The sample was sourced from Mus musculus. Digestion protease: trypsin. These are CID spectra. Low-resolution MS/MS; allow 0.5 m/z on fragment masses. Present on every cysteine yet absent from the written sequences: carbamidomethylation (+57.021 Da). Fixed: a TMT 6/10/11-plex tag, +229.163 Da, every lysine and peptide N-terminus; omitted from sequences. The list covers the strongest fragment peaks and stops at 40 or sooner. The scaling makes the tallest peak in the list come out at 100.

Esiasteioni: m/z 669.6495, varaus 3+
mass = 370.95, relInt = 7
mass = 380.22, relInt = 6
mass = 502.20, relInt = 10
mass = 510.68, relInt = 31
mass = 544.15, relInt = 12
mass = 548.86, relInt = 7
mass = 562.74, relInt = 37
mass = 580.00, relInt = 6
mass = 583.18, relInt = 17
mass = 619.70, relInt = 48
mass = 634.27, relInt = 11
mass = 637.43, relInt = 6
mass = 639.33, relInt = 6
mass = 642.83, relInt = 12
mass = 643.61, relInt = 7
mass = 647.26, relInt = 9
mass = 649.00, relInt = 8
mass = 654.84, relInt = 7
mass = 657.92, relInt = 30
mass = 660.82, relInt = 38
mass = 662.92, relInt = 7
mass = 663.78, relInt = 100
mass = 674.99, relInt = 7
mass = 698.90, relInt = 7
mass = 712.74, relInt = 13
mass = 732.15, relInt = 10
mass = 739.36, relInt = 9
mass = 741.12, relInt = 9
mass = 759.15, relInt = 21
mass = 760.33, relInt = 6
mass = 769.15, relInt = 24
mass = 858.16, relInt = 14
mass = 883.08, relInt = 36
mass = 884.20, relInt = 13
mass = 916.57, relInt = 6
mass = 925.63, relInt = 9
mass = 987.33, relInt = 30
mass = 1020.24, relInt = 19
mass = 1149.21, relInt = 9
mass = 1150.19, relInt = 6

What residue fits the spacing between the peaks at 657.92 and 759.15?
The gap comes to 101.23. The residue that fits is threonine (T), residue mass 101.05.

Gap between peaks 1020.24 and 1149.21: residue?
The gap comes to 128.97. The residue that fits is glutamate (E), residue mass 129.04.

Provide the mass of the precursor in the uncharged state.
2005.927 Da, i.e. (m/z − 1.00728) × 3.

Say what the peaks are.
  583.18 y(4)
  769.15 y(5) +W
  883.08 y(6) +N
  1020.24 y(7) +H
  510.68 y(7)^2+
  1149.21 y(8) +E
  674.99 y(10)^2+ +TV
  732.15 y(11)^2+ +N
  544.15 b(3) +ANE
  657.92 b(4) +N
  759.15 b(5) +T
  858.16 b(6) +V
  987.33 b(7) +E
  562.74 b(8)^2+ +H
  619.70 b(9)^2+ +N
  712.74 b(10)^2+ +W
  916.57 b(13)^2+ +TFC
  741.12 b(5)-H2O
  663.78 precursor-H2O^3+
  760.33 b(5) isotope
  884.20 y(6) isotope
  1150.19 y(8) isotope

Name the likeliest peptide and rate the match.
* ANENTVEHNWTFCR (confidence 0.99)

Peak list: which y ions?
y4, y5, y6, y7, y8, y10 and y11.

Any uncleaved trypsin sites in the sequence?
None.

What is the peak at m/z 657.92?
The peak at m/z 657.92 is the ion b(4), which here means the first 4 residues (ANEN), charge 1+.

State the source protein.
BTB/POZ domain-containing protein KCTD6 (Kctd6, Q8BNL5), residues 217 to 230.